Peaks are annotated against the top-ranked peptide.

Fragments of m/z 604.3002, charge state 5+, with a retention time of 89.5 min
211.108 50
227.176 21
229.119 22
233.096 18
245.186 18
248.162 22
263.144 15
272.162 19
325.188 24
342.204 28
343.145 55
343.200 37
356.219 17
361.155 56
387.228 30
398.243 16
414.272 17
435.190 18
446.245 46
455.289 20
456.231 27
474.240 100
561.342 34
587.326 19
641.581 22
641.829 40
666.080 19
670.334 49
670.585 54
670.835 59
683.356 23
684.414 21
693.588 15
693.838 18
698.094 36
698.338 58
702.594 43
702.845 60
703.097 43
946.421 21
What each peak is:
y2 +TK 248.162
y6 684.414
y17^3 683.356
b2 +[-17.0265]-QV 211.108
y7-17^2 398.243
Call: [-17.0265]-QVEDERTELEDHLQEEQNKVSHLTK
Conf.: about even, 60%
Next best: nothing close
Observed mass: 3016.465 Da

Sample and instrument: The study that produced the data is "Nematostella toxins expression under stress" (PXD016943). The sample comes from Nematostella vectensis. Three female polyps per tube frozen in liquid nitrogen, lysed in 8 M urea/400 mM ammonium bicarbonate, centrifuged, BCA assay; 10 µg protein analysed by LC-MS/MS on Q Exactive Plus, label-free quantification, technical triplicates. The peptides come from proteins digested with trypsin. Fragmentation: HCD.